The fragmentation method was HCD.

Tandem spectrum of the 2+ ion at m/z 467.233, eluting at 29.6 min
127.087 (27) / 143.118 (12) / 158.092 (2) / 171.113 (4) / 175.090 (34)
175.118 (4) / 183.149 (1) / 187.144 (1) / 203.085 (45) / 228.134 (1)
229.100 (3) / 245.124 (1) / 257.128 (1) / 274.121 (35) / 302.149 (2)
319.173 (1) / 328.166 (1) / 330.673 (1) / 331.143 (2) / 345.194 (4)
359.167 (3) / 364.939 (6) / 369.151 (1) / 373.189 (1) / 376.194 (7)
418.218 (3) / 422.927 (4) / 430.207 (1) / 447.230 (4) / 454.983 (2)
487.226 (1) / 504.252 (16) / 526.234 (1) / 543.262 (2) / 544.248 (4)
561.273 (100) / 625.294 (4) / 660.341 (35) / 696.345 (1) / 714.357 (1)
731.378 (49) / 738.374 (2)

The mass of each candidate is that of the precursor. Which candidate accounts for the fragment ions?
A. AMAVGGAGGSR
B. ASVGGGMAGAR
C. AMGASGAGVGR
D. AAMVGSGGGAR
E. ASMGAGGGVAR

Answer: A
Compare the matched b and y ions: 13 for A, 1 for B, 4 for C, 8 for D and 1 for E.

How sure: 0.99
Assigned peaks:
m/z 175.12: y1
m/z 319.17: y3
m/z 376.19: y4
m/z 447.23: y5
m/z 504.25: y6
m/z 561.27: y7
m/z 660.34: y8
m/z 330.67: y8^2+
m/z 731.38: y9
m/z 203.09: b2
m/z 274.12: b3
m/z 373.19: b4
m/z 430.21: b5
m/z 158.09: y1-NH3
m/z 245.12: y2-NH3
m/z 302.15: y3-NH3
m/z 359.17: y4-NH3
m/z 543.26: y7-H2O
m/z 544.25: y7-NH3
m/z 714.36: y9-NH3
m/z 175.09: a2
m/z 345.19: a4
m/z 143.12: AV-CO internal
m/z 171.11: AV internal
m/z 228.13: AVG internal